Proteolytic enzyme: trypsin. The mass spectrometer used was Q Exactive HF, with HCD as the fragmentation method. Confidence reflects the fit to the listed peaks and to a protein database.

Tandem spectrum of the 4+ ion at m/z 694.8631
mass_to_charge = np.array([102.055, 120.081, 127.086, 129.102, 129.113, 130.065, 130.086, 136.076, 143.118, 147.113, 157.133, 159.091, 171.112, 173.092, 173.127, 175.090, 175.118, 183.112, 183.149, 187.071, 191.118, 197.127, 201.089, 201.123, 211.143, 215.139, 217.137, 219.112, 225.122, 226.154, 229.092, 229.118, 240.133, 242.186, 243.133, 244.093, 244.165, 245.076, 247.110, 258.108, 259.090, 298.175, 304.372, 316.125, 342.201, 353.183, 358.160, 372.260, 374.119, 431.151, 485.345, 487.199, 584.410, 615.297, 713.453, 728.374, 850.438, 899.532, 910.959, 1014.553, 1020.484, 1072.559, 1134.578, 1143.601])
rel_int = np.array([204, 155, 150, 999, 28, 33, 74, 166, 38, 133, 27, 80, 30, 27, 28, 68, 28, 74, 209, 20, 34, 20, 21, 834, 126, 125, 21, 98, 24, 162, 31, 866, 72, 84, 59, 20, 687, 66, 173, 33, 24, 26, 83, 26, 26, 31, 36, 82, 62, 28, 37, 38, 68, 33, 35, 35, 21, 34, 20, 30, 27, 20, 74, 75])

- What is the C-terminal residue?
  Lysine, written K.

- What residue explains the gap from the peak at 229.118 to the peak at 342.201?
  Observed difference: 113.083. Matching residue: leucine or isoleucine (L/I). Residue mass: 113.084.

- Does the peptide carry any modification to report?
  No, none to report.

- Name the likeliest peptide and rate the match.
    VEIDEEKIYEGSIKEDWEVLKPK - 0.99

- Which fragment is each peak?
  y1 +K = 147.113; y2 +P = 244.165; y3 +K = 372.260; y4 +L = 485.345; y5 +V = 584.410; y6 +E = 713.453; y7 +W = 899.532; y8 +D = 1014.553; y9 +E = 1143.601; b2 +VE = 229.118; b3 +I = 342.201; y1-H2O = 129.102; y1-NH3 = 130.086; y2-H2O = 226.154; a2 = 201.123; internal EG = 187.071; internal EI-CO = 215.139; internal EI-H2O = 225.122; internal KI = 242.186; internal EI = 243.133; internal DE = 245.076; internal EE = 259.090; internal EID = 358.160; internal DEE = 374.119; internal EIDE = 487.199; immonium E = 102.055; immonium Y = 136.076; immonium W = 159.091

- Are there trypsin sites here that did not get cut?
  2, C-terminal to K7 and K14.

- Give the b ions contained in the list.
  b2 and b3.

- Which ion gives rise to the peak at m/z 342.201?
  For m/z 342.201, the assignment is b3: the first 3 residues (VEI), charge 1+.

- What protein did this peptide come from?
  Calreticulin (PCOR1329_LOCUS6766, A0ABN9PZZ3, Prorocentrum cordatum), residues 184 to 206 (not unique: other genes encoding it, 2).